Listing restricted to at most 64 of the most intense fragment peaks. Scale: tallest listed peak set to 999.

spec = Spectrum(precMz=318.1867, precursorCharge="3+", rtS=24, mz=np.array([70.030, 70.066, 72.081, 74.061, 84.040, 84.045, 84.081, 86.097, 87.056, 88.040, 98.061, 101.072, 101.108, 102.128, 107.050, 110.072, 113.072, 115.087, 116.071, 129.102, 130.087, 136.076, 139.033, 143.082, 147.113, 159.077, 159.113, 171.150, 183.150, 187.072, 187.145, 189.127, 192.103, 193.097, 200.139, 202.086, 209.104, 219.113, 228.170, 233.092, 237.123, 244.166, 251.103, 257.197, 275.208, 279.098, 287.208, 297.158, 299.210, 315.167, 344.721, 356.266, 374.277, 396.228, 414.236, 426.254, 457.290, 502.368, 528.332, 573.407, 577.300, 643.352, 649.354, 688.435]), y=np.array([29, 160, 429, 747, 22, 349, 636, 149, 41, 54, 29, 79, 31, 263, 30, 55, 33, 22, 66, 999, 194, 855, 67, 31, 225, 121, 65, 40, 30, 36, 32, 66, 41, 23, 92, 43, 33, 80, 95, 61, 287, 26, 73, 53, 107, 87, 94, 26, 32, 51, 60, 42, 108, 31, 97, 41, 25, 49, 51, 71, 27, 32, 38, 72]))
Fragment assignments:
y1	147.113
y1(2+)	74.061
y2	275.208
y3	374.277
y4	502.368
y5	573.407
y5(2+)	287.208
y6	688.435
y6(2+)	344.721
y7(2+)	426.254
y1-H2O	129.102
y1-NH3	130.087
y2-H2O	257.197
y3-H2O	356.266
a2	237.123
int(DA-CO)	159.077
int(DA)	187.072
int(AK)	200.139
int(KV)	228.170
int(YD-CO)	251.103
int(YD)	279.098
int(AKV)	299.210
int(DAK)	315.167
int(DAKV)	414.236
imm(V)	72.081
imm(K-NH3)	84.081
imm(D)	88.040
imm(K)	101.108
imm(Y)	136.076
Peptide: TYDAKVKK, 99%
Elemental formula: C43H73N11O13 | Calculated monoisotopic mass: 951.5389 Da | Error: -0.7 ppm | Matched intensity: 73% | Bonds covered: 7 of 7 | Taxon: Homo sapiens | Observed mass: 951.538 Da | Residues the ladder does not order: none

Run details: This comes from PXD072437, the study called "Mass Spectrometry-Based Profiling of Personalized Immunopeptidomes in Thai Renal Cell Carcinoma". This sample is of Homo sapiens origin. Sample conditions: material: kidney tumour tissue; clinical group: renal cell carcinoma; extract: HLA class I immunopeptides (W6/32 immunoprecipitation); fraction: 9. These peptides were analyzed without prior protease digestion. The instrument was Q Exactive HF.